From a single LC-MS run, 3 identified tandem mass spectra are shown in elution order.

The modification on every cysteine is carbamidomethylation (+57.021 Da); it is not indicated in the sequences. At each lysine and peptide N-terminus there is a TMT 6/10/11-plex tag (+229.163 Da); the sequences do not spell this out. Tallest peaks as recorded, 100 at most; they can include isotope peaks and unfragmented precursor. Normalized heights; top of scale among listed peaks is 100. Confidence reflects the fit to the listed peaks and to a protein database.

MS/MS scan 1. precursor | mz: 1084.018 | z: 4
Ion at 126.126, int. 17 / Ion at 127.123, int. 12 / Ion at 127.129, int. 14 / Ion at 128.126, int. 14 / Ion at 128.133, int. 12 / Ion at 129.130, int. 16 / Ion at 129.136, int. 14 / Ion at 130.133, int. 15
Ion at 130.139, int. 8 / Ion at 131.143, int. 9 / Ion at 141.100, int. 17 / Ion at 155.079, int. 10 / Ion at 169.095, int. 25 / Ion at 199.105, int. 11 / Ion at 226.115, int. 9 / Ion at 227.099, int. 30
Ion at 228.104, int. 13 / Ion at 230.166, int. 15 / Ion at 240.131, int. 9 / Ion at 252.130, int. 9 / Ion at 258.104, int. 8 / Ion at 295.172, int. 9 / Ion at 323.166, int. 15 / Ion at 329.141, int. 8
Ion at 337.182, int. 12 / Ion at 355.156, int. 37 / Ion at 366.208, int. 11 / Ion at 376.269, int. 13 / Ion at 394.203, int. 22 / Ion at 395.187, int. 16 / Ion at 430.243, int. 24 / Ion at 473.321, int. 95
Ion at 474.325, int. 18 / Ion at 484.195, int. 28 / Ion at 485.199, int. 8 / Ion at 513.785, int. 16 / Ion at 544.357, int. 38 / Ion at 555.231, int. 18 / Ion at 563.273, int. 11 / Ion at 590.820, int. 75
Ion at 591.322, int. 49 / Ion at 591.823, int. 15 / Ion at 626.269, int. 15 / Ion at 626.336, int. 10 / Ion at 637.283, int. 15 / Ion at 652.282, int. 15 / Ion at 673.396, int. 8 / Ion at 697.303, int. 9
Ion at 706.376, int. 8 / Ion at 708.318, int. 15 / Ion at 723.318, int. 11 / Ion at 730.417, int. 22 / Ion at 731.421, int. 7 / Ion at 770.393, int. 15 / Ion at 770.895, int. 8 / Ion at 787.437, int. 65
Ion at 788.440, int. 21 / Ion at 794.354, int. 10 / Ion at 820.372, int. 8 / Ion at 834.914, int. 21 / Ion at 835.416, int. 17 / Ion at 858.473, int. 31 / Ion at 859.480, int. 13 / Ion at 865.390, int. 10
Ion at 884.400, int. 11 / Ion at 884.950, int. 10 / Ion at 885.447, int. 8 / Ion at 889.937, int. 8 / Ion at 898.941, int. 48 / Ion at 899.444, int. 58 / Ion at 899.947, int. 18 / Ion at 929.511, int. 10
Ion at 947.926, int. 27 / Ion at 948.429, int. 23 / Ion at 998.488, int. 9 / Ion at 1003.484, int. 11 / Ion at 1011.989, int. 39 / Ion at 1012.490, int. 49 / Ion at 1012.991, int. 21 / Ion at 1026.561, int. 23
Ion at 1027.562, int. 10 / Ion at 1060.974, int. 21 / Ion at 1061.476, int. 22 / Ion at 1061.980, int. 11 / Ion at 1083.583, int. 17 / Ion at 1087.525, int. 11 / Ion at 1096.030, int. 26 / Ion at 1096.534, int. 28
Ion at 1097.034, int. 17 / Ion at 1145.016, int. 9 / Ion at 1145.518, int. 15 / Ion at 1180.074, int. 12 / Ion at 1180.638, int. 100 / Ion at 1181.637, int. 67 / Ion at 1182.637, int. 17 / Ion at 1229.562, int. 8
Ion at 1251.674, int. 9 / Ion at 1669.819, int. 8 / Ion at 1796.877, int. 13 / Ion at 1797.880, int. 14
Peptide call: AEPEKS[Phospho]EGAAEEQPEPAPAPEQEAAAPGPAAGGEAPK [0.95]
What each peak is: 126.126 -> reporter ion, 127.123 -> reporter ion, 127.129 -> reporter ion, 128.126 -> reporter ion, 128.133 -> reporter ion, 129.130 -> reporter ion, 129.136 -> reporter ion, 130.133 -> reporter ion, 130.139 -> reporter ion, 131.143 -> reporter ion, 141.100 -> internal-PA-CO, 155.079 -> internal-PG, 169.095 -> internal-PA, 199.105 -> internal-EP-CO, 226.115 -> internal-QP, 227.099 -> internal-EP, 230.166 -> intact tag, 240.131 -> internal-APA, 252.130 -> internal-PGP, 258.104 -> internal-EQ, 323.166 -> internal-APGP, 329.141 -> internal-QEA, 337.182 -> internal-PAPA, 355.156 -> internal-EQP, 376.269 -> y1+, 394.203 -> internal-PGPAA, 395.187 -> internal-PEPA, 430.243 -> b2+, 473.321 -> y2+, 474.325 -> y2+ iso1, 484.195 -> internal-EEQP, 485.199 -> internal-EEQP iso1, 513.785 -> y9++, 544.357 -> y3+, 555.231 -> internal-PEQEA, 563.273 -> internal-PEPAPA, 590.820 -> y11++, 591.322 -> y11++ iso1, 591.823 -> y11++ iso2, 626.269 -> internal-PEQEAA, 626.336 -> y12++, 652.282 -> internal-PAPEQE, 673.396 -> y4+, 730.417 -> y5+, 731.421 -> y5+ iso1, 770.393 -> b11-H3PO4++, 770.895 -> b11-H3PO4++ iso1, 787.437 -> y6+, 788.440 -> y6+ iso1, 834.914 -> b12-H3PO4++, 835.416 -> b12-H3PO4++ iso1, 858.473 -> y7+, 859.480 -> y7+ iso1, 898.941 -> b13-H3PO4++, 899.444 -> b13-H3PO4++ iso1, 899.947 -> b13-H3PO4++ iso2, 929.511 -> y8+, 947.926 -> b13++, 948.429 -> b13++ iso1, 1011.989 -> b15-H3PO4++, 1012.490 -> b15-H3PO4++ iso1, 1012.991 -> b15-H3PO4++ iso2, 1026.561 -> y9+, 1027.562 -> y9+ iso1, 1060.974 -> b15++, 1061.476 -> b15++ iso1, 1061.980 -> b15++ iso2, 1096.030 -> b17-H3PO4++, 1096.534 -> b17-H3PO4++ iso1, 1097.034 -> b17-H3PO4++ iso2, 1145.016 -> b17++, 1145.518 -> b17++ iso1, 1180.074 -> b19-H3PO4++, 1180.638 -> y11+, 1181.637 -> y11+ iso1, 1182.637 -> y11+ iso2, 1251.674 -> y12+, 1796.877 -> b13-H3PO4+, 1797.880 -> b13-H3PO4+ iso1

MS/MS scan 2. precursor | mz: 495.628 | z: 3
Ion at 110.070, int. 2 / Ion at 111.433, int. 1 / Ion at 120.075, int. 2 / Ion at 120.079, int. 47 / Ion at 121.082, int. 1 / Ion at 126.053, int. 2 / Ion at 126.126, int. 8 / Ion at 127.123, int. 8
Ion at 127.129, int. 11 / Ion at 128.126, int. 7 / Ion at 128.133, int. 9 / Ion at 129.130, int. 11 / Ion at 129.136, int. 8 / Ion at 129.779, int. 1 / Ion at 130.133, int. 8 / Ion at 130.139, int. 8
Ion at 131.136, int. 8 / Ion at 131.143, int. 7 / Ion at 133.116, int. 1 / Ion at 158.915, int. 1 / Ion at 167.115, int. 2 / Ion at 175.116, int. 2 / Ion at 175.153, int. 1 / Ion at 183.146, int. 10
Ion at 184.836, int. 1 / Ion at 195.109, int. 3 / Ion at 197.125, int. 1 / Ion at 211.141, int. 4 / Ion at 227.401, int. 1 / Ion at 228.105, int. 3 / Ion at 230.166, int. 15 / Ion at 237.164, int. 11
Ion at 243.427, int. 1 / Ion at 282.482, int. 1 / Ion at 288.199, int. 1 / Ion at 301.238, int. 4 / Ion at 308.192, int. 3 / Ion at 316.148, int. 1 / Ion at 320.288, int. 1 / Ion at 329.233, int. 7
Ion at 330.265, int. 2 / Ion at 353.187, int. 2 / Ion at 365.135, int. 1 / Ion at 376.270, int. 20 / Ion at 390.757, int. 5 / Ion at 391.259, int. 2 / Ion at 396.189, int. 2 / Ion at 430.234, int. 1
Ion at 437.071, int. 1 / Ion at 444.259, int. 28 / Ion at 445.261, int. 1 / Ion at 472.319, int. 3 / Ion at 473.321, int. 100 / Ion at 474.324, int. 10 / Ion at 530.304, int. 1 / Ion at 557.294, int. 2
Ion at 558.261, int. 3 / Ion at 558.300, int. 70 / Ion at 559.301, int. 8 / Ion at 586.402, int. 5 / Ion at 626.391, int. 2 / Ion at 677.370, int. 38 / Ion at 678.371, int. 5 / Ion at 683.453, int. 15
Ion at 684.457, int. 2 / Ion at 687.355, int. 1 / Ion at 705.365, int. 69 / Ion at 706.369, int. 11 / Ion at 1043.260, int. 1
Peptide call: VN[Deamidated]NFPPLPK [0.98]
What each peak is: 120.079 -> immonium F, 121.082 -> immonium F iso1, 126.126 -> reporter ion, 127.123 -> reporter ion, 127.129 -> reporter ion, 128.126 -> reporter ion, 128.133 -> reporter ion, 129.130 -> reporter ion, 129.136 -> reporter ion, 130.133 -> reporter ion, 130.139 -> reporter ion, 131.136 -> reporter ion, 131.143 -> reporter ion, 167.115 -> internal-PP-CO, 183.146 -> internal-PL-CO, 195.109 -> internal-PP, 211.141 -> internal-PL, 230.166 -> intact tag, 237.164 -> y2++, 301.238 -> a1+, 308.192 -> internal-PPL, 329.233 -> b1+, 376.270 -> y1+, 390.757 -> y5++, 391.259 -> y5++ iso1, 444.259 -> b2+, 445.261 -> b2+ iso1, 473.321 -> y2+, 474.324 -> y2+ iso1, 530.304 -> a3+, 558.300 -> b3+, 559.301 -> b3+ iso1, 586.402 -> y3+, 677.370 -> a4+, 678.371 -> a4+ iso1, 683.453 -> y4+, 684.457 -> y4+ iso1, 687.355 -> b4-H2O+, 705.365 -> b4+, 706.369 -> b4+ iso1

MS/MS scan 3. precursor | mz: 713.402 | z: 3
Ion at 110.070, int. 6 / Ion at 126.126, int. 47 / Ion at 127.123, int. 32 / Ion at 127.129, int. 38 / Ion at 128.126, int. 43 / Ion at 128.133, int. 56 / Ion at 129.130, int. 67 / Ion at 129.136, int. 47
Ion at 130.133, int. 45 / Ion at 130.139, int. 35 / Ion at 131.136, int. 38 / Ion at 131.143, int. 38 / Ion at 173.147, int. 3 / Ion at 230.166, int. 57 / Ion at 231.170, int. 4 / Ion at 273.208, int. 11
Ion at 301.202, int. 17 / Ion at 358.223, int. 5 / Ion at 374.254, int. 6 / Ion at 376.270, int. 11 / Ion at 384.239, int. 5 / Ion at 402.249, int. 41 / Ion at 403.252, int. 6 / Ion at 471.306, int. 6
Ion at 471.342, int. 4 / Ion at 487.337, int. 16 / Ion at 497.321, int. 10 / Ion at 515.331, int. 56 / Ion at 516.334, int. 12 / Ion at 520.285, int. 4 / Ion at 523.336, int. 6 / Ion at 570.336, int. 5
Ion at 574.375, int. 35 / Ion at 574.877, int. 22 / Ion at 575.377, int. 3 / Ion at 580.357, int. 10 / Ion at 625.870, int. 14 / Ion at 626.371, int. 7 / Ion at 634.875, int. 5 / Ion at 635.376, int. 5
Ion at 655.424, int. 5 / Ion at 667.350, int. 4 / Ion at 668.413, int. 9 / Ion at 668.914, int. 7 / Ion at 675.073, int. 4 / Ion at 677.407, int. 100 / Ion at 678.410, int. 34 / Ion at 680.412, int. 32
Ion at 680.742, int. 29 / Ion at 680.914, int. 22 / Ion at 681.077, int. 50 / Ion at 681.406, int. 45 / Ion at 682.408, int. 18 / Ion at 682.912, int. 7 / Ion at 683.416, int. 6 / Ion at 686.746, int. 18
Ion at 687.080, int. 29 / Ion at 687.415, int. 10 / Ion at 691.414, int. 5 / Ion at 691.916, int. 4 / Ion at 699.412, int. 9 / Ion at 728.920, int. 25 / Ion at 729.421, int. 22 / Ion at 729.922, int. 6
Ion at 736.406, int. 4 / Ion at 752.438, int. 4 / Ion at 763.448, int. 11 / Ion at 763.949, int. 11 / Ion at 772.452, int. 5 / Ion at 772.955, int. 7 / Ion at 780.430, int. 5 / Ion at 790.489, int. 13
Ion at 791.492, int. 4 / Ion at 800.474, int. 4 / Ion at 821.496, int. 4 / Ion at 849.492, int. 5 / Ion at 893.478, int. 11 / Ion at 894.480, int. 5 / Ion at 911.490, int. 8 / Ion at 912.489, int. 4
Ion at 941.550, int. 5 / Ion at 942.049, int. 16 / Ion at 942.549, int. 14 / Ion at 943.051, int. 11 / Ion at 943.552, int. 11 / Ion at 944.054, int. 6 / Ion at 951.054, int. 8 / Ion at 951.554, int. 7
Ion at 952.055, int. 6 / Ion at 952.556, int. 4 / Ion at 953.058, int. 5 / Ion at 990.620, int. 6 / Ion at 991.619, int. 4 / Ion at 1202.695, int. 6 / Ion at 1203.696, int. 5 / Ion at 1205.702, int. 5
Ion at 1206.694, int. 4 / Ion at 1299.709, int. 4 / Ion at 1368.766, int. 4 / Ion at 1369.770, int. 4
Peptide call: ATLPS[Phospho]PDKLPGFK [0.98]
What each peak is: 126.126 -> reporter ion, 127.123 -> reporter ion, 127.129 -> reporter ion, 128.126 -> reporter ion, 128.133 -> reporter ion, 129.130 -> reporter ion, 129.136 -> reporter ion, 130.133 -> reporter ion, 130.139 -> reporter ion, 131.136 -> reporter ion, 131.143 -> reporter ion, 230.166 -> intact tag, 231.170 -> intact tag iso1, 273.208 -> a1+, 301.202 -> b1+, 374.254 -> a2+, 376.270 -> y1+, 384.239 -> b2-H2O+, 402.249 -> b2+, 403.252 -> b2+ iso1, 471.342 -> internal-KL, 487.337 -> a3+, 497.321 -> b3-H2O+, 515.331 -> b3+, 516.334 -> b3+ iso1, 523.336 -> y2+, 570.336 -> internal-PDK, 574.375 -> y6++, 574.877 -> y6++ iso1, 575.377 -> y6++ iso2, 580.357 -> y3+, 625.870 -> b8-H3PO4++, 626.371 -> b8-H3PO4++ iso1, 677.407 -> y4+, 678.410 -> y4+ iso1, 680.412 -> y8++, 680.914 -> y8++ iso1, 683.416 -> internal-PDKL, 763.448 -> y10-H3PO4++, 763.949 -> y10-H3PO4++ iso1, 790.489 -> y5+, 791.492 -> y5+ iso1, 893.478 -> b7-H3PO4+, 894.480 -> b7-H3PO4+ iso1

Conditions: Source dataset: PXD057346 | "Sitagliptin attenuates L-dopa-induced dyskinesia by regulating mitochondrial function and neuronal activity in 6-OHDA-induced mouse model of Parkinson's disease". The origin of the sample is Mus musculus. The sample: run type: fraction series; material: striatum; mixed conditions: vehicle + L-dopa and sitagliptin + L-dopa; fraction: fraction 09. Digestion protease: trypsin. The fragmentation method was HCD, and the measurements were made on Orbitrap Exploris 240.